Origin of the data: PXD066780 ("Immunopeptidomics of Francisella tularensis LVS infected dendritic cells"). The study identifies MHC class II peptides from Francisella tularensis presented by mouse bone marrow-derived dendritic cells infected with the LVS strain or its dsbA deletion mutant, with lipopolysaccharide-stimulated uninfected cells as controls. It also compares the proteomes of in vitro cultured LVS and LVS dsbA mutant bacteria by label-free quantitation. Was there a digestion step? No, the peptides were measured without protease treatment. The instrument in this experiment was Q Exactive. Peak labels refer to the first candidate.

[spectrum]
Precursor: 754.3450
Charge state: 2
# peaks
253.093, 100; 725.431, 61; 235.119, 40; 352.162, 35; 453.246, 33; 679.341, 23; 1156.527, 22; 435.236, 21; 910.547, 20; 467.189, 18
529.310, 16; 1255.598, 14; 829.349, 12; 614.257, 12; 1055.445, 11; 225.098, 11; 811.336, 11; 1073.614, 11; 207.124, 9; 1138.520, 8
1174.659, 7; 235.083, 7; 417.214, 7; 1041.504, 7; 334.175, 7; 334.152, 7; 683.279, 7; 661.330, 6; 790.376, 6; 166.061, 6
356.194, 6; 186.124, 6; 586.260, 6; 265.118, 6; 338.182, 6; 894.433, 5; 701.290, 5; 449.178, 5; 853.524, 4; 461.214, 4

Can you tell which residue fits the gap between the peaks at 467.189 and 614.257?
gap=147.068; residue=phenylalanine (F); residue mass=147.068

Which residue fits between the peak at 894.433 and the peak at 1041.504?
For a gap of 147.071, the match is phenylalanine (F), with residue mass 147.068.

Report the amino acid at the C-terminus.
V, that is, valine.

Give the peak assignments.
207.124  internal PH-CO
225.098  a2
235.083  b2-H2O
235.119  internal PH
253.093  b2
334.152  b3-H2O
338.182  y3-H2O
352.162  b3
356.194  y3
435.236  y4-H2O
449.178  b4-H2O
453.246  y4
461.214  internal PEPH
467.189  b4
586.260  a5
614.257  b5
661.330  y6-H2O
679.341  y6
683.279  b6-H2O
701.290  b6
790.376  y7-NH3
811.336  b7-H2O
829.349  b7
894.433  y8
1041.504  y9
1055.445  b9
1138.520  y10-H2O
1156.527  y10
1255.598  y11

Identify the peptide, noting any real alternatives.
DHVDFSQPEPHTV (0.99)